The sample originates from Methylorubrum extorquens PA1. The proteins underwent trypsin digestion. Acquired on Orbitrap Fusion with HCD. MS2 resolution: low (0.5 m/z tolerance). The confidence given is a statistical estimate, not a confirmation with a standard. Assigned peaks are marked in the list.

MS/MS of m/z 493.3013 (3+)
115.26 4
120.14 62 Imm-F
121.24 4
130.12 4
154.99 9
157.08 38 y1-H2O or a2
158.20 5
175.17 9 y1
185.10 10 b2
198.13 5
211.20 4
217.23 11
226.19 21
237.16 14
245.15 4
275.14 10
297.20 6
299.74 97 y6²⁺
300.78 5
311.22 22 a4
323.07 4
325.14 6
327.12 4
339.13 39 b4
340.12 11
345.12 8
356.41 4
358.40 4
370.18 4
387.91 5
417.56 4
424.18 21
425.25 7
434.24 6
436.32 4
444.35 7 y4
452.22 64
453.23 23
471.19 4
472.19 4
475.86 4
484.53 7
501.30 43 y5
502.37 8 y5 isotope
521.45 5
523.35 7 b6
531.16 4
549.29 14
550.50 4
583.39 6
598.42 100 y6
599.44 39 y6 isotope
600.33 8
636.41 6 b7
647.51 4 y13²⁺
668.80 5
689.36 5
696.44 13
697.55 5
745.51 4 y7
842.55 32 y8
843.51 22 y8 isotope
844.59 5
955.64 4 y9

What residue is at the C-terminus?
R = arginine.

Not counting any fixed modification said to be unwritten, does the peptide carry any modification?
No modification to report.

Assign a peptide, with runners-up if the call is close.
AIPGAILPFPGGIVR (95%)

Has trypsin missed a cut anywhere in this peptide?
Count: 0.